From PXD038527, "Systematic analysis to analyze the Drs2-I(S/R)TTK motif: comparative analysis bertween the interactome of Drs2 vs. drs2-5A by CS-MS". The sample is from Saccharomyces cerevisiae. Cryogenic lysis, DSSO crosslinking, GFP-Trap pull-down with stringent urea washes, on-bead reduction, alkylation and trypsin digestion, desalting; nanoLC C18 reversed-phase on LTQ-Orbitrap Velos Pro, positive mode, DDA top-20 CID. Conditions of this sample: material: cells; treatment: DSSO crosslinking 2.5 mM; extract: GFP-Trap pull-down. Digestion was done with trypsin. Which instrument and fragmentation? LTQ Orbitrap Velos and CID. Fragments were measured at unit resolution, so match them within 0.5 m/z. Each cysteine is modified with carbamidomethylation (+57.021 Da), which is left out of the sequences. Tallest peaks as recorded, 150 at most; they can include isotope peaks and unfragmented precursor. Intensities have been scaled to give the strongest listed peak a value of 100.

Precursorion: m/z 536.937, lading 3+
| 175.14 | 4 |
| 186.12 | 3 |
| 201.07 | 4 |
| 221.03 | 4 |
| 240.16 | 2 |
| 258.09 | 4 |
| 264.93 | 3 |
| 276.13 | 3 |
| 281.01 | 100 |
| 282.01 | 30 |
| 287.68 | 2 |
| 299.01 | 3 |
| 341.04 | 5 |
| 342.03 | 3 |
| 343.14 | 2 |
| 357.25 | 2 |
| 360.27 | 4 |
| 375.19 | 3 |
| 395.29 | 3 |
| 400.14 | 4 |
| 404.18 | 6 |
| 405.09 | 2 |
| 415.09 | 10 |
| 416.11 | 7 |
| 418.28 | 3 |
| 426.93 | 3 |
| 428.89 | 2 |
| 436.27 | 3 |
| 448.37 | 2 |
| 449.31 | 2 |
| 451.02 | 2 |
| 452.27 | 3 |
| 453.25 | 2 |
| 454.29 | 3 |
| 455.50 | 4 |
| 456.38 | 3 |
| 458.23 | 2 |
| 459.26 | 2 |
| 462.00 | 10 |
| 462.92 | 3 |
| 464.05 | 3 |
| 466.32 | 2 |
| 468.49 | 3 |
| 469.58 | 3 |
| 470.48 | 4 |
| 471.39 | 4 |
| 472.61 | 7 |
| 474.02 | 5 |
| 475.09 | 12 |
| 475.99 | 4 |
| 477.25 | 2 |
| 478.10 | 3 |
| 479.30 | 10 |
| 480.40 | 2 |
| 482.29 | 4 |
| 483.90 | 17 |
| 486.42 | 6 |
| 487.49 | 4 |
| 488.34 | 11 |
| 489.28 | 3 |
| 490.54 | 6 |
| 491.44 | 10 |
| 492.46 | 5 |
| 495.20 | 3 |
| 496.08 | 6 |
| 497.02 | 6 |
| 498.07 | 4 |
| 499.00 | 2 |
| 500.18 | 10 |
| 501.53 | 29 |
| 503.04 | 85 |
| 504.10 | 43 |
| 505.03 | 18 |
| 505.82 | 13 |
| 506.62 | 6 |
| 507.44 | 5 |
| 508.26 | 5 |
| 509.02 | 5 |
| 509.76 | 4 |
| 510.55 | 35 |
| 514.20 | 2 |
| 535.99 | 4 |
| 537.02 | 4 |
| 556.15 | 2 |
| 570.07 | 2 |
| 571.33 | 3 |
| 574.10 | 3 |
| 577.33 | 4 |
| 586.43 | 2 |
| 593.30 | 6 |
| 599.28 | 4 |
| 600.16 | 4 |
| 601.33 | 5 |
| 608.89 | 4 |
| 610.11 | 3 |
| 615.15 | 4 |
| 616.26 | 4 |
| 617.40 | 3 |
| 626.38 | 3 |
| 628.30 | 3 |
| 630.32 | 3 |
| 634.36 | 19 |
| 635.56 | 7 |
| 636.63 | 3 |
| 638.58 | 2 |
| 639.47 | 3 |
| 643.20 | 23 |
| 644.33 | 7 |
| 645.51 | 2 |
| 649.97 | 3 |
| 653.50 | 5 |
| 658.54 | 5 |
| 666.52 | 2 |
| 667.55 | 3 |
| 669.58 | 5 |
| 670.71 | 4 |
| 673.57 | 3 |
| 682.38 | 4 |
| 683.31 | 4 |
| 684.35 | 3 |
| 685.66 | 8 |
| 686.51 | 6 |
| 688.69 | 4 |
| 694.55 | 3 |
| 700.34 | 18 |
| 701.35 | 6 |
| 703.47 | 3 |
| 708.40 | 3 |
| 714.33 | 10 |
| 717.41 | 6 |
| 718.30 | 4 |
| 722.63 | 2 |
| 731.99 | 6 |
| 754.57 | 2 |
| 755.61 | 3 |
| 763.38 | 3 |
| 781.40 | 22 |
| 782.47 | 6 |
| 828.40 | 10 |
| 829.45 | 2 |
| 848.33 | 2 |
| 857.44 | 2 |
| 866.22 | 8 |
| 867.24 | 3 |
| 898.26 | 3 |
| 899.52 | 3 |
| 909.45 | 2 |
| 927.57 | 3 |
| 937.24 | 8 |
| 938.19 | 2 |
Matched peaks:
mz,ion
276.13,y2
375.19,y3
634.36,y6
781.40,y7
483.90,y9^2+
514.20,b4
643.20,b5
700.34,b6
828.40,b7
415.09,b7^2+
488.34,b8^2+
644.33,b5 isotope
701.35,b6 isotope
782.47,y7 isotope
829.45,b7 isotope
Candidate sequences:
- RENNEGKFTASVEK (99%)
PTMs: none
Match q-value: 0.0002
Source protein: Vacuolar protein sorting-associated protein 5 (VPS5, Q92331)
Neutral mass: 1607.789 Da